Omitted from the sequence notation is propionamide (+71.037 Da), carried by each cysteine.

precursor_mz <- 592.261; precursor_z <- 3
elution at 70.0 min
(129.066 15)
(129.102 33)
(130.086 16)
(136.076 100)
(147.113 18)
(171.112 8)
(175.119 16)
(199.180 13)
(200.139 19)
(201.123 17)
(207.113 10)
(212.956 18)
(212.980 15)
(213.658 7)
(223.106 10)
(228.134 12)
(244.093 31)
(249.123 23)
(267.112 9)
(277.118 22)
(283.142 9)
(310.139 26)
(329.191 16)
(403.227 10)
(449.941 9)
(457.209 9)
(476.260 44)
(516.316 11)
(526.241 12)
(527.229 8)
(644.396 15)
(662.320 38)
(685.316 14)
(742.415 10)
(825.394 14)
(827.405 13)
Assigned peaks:
136.076 imm. Y
175.119 y1
244.093 b2
310.139 int. PPD
329.191 y3
457.209 int. PPDF
476.260 y4
662.320 y6
825.394 y7
ID: ENYPPDFSYADFGPR, probable, 90%
Elemental formula: C82H107N19O26
Calculated monoisotopic mass: 1773.7635 Da
Share of listed intensity explained: 44%
Bonds covered: 6 of 14
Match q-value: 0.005
Protein: Tissue alpha-L-fucosidase (FUCA1, Q2KIM0)
Location: 98-112
Measured neutral mass: 1773.761 Da
Residues whose order the peaks leave open: E1-N2, Y3-S8, A10-D11, G13-P14

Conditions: The sample originates from Bos taurus. The sample: strain: German Holstein; material: kidney cortex and medulla; medium: total mixed ration, 15% crude protein. Cleaved with trypsin. Instrument = Q Exactive HF.